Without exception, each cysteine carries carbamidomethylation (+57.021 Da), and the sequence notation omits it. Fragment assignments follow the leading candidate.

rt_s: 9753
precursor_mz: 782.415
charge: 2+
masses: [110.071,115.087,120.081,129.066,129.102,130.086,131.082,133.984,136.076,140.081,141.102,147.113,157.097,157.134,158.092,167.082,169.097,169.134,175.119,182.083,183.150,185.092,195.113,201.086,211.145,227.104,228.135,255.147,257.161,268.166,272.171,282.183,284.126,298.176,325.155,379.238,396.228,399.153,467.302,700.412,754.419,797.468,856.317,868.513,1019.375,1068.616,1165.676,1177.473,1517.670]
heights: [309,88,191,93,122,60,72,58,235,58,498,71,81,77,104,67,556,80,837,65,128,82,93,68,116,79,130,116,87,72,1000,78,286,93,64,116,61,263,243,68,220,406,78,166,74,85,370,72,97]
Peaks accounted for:
- 120.081: imm F
- 141.102: a(2)
- 157.097: int. PS-CO
- 158.092: y(1)-NH3
- 167.082: int. PS-H2O
- 169.097: b(2)
- 175.119: y(1)
- 183.150: int. PL-CO
- 185.092: int. PS
- 195.113: int. PP
- 211.145: int. PL
- 282.183: int. LAP
- 284.126: b(3)
- 298.176: int. PSL
- 379.238: int. LAPP
- 399.153: b(4)
- 700.412: y(6)
- 797.468: y(7)
- 868.513: y(8)
- 1068.616: y(10)
- 1165.676: y(11)
Hits:
1. PADDPSLAPPLAPFR (98%)
Modified residues: none
Elemental formula: C72H110N18O21
Theoretical neutral mass: 1562.8093 Da
Bond coverage: 8 of 14
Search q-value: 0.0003
Protein's organism: Chlamydomonas reinhardtii
Order taken from the database: P1-A2, S6-L7, P10-F14

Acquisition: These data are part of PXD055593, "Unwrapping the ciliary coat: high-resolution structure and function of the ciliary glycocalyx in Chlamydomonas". Sample: Chlamydomonas reinhardtii. Experimental condition: strain: M32; genotype: wild type; material: isolated cilia. Digest: trypsin. For these measurements the instrument was Q Exactive HF and fragmentation was done by HCD.